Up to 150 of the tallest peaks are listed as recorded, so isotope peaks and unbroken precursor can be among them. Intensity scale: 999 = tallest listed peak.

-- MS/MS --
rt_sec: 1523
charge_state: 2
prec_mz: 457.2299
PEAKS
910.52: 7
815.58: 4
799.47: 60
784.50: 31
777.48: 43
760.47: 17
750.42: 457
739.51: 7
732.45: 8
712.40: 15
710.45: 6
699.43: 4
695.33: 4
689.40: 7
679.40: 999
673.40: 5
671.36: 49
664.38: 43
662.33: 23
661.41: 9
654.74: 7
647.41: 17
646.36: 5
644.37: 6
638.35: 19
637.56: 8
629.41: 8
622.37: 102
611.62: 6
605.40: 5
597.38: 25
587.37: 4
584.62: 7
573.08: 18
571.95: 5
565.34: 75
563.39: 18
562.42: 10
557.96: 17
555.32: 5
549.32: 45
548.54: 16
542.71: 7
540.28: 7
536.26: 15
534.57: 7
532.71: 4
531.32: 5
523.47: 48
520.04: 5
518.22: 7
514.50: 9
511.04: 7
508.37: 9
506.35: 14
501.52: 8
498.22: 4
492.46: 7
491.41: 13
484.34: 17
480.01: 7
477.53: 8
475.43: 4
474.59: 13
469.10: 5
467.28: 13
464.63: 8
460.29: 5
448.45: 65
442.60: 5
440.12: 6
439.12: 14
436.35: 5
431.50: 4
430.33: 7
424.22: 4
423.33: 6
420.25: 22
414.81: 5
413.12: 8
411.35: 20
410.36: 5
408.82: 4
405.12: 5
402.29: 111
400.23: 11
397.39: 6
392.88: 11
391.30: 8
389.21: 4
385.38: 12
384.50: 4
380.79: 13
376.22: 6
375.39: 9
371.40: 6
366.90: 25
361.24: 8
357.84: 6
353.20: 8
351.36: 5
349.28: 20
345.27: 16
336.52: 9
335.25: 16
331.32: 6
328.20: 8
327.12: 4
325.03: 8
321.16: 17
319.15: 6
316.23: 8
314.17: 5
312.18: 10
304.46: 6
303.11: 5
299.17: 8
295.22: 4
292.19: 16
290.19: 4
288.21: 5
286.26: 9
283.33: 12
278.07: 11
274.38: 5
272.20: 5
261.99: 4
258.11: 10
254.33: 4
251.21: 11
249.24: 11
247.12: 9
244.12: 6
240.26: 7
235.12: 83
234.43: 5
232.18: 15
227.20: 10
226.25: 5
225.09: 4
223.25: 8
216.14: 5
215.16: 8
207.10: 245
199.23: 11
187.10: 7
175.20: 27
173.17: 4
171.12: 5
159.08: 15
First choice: YAGGYGIGR
Est. probability: 99%
PTMs: none | Theoretical neutral mass: 912.4454 Da | Intensity explained: 61% | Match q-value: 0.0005 | Measured neutral mass: 912.445 Da
Peak assignments: 175.20 = y1; 207.10 = a2; 235.12 = b2; 349.28 = b4; 402.29 = y4; 448.45 = prec-H2O^2; 565.34 = y5; 622.37 = y6; 662.33 = y7-NH3; 664.38 = b7-H2O; 679.40 = y7; 750.42 = y8

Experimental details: The sample: run type: fraction series; organism: Candidatus Nanohaloarchaeum antarcticus with Halorubrum lacusprofundi (enrichment co-culture); material: cells (whole cell protein extract); extract: SDS-PAGE gel slice, in-gel trypsin digest; fraction: gel slice 175-315 kDa. Proteins were subjected to digestion with trypsin. Data acquired on Orbitrap Fusion Lumos. Fragment tolerance: 0.5 m/z.